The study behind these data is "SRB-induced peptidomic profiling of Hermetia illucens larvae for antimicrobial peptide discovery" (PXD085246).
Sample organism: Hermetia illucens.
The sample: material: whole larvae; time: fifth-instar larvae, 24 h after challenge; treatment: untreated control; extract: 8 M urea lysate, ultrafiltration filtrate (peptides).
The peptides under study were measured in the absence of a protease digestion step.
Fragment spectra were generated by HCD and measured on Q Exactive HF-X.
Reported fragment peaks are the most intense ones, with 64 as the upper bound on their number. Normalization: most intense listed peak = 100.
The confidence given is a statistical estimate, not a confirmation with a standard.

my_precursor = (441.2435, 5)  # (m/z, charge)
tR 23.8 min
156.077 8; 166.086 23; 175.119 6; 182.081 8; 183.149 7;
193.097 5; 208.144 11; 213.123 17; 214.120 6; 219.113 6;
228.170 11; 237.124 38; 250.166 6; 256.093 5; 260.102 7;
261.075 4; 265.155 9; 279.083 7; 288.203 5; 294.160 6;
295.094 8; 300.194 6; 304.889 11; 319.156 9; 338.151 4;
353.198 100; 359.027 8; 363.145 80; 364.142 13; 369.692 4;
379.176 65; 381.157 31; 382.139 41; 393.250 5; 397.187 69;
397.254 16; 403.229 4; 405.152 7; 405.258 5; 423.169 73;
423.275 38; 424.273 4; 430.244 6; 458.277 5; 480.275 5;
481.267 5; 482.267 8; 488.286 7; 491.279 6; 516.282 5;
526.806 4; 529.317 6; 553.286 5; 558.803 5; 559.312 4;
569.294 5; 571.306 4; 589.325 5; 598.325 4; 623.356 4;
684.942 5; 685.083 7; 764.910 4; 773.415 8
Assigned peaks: 166.086 [y(1) +F]; 265.155 [y(2) +V]; 393.250 [y(3) +K]; 623.356 [y(5) +MV]; 480.275 [y(8)^2 +HKA]; 353.198 [b(6)^2]; 403.229 [y(7)-NH3^2]; 237.124 [a(2)]; 430.244 [internal-KAMV]; 458.277 [internal-MVKV]
Candidate sequences:
- TYKVNVHSDKAHKAMVKVF (90%)
Share of listed intensity explained: 22%; Backbone bonds with an ion: 6 of 18; Protein's organism: Hermetia illucens; Measured neutral mass: 2201.181 Da; Order not shown by the fragments: T1-V6, H7-A11, H12-A14, M15-V16